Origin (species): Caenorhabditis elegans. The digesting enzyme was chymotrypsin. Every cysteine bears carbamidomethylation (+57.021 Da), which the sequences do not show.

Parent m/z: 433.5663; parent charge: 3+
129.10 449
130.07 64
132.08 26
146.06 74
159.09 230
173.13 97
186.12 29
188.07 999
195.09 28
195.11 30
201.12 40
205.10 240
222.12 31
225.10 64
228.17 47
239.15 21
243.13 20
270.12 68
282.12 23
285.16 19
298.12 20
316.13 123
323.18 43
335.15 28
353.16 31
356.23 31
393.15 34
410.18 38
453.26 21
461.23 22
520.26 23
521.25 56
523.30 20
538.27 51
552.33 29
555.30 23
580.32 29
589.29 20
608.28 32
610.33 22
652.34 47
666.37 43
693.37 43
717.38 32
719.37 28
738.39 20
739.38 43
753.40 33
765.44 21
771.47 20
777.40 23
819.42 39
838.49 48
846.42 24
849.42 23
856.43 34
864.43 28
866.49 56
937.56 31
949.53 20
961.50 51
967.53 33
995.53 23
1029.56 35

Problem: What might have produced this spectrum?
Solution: {"VKQSHGKSLEW": 0.99}

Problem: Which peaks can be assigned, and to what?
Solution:
Imm-W: 159.09
y1: 205.10
b2: 228.17
y2-H2O: 316.13
b3: 356.23
a5: 552.33
b5: 580.32
y6: 719.37
b7: 765.44
y7: 856.43

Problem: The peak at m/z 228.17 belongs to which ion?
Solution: Identity of m/z 228.17: b2 - the first 2 residues (VK), charge 1+.